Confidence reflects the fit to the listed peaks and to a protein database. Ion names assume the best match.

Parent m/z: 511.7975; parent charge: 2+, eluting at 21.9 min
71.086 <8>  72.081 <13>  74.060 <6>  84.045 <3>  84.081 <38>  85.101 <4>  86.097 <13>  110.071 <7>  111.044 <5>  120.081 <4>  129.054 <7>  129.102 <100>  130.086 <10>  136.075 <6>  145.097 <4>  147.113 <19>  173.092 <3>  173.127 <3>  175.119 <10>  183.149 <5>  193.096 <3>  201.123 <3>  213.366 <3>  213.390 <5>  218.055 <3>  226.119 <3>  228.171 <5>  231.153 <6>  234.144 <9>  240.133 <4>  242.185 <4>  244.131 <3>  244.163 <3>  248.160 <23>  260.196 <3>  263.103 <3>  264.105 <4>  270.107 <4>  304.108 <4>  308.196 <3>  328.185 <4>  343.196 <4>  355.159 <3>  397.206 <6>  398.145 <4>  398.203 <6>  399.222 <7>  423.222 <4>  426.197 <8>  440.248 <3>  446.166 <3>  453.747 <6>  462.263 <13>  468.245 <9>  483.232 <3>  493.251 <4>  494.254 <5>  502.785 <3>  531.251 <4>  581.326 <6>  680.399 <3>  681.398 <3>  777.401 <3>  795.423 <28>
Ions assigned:
| m/z | ion |
|---|---|
| 72.08 | immonium V |
| 84.08 | immonium K-NH3 |
| 86.10 | immonium L/I |
| 129.10 | y1-H2O |
| 130.09 | y1-NH3 |
| 136.08 | immonium Y |
| 147.11 | y1 |
| 228.17 | b2 |
| 234.14 | y2 |
| 328.19 | int. DVI |
| 343.20 | b3 |
| 397.21 | y3 |
| 399.22 | int. DVIA |
| 453.75 | y8-NH3²⁺ |
| 462.26 | y8²⁺ |
| 468.25 | y4 |
| 502.79 | precursor-H2O²⁺ |
| 581.33 | y5 |
| 680.40 | y6 |
| 795.42 | y7 |
ID: VKDVIAYSK - 99%
Mods: none
Formula: C47H79N11O14
Calculated mass: 1021.5808 Da
Precursor error: -0.3 ppm
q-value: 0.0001

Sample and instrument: The origin of the sample is Maribacter sp. MAR_2009_72. The sample: strain: MAR_2009_72 (DSM 29384); material: cells; medium: HaHa_100V with 0.3 g/L casamino acids; treatment: galactose; dose: 2 g/L; time: harvest at OD600 0.25. The peptides result from digestion with trypsin. Instrument: Q Exactive HF; fragmentation: HCD.